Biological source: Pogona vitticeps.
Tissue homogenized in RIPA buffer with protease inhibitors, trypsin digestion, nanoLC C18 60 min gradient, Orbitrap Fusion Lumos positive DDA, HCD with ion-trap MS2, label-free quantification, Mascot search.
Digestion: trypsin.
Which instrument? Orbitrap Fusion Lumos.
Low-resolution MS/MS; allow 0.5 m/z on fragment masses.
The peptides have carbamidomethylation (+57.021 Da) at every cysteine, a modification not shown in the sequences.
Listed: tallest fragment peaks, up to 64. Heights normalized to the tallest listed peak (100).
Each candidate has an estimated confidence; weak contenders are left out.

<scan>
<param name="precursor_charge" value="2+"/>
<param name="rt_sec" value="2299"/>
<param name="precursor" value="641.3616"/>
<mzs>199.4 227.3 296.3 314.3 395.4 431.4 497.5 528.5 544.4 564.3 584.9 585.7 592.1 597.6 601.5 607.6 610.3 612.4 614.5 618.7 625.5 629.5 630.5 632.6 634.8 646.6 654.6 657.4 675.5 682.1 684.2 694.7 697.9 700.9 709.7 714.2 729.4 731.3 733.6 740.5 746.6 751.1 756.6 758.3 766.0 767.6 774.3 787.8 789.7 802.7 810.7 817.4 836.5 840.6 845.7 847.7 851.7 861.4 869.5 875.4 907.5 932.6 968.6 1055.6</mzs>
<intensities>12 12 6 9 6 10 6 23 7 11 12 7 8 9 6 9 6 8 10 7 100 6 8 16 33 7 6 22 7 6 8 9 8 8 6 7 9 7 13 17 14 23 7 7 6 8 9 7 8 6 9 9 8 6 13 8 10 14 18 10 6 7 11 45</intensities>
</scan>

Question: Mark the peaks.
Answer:
- 431.4: y3 +QRK
- 625.5: y5 +PP
- 740.5: y6 +D
- 869.5: y7 +E
- 968.6: y8 +V
- 1055.6: y9 +S
- 584.9: y10 2+ +L
- 227.3: b2 +IL
- 314.3: b3 +S
- 657.4: b6 +VED
- 296.3: b3-H2O
- 395.4: b4-H2O
- 199.4: a2
- 629.5: a6
- 528.5: y4 or y9 2+
- 632.6: prec-H2O 2+

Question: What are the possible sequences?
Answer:
#1 ILSVEDPPQRK - very high

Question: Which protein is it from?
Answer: Electron transfer flavoprotein subunit beta (ETFB, A0ABM5ET46), residues 226 to 236.

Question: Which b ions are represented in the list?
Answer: b2, b3 and b6.

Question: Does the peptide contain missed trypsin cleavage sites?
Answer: 1 found, after R10.